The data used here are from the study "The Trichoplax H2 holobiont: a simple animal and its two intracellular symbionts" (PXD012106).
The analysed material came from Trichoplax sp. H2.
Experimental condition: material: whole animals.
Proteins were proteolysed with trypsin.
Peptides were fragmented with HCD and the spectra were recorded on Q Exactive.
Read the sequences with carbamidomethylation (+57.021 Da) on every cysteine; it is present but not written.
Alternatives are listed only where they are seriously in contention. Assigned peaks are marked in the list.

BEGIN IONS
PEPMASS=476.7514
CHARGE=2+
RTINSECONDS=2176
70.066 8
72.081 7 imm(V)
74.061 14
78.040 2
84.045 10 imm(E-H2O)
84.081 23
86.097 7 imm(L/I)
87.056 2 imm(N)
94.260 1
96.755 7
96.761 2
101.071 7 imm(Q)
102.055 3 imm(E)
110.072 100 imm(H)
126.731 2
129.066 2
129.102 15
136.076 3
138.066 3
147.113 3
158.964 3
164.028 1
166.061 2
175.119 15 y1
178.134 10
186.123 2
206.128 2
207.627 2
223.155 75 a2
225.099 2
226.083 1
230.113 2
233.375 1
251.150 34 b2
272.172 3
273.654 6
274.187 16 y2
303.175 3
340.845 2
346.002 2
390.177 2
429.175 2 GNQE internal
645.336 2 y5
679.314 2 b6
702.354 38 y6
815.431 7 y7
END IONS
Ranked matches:
* HIGNQEVR 99%
Calculated monoisotopic mass: 951.4886 Da
Matched intensity: 71%
Cleavages seen: 5 of 7
Stretches of unproven order: N4-E6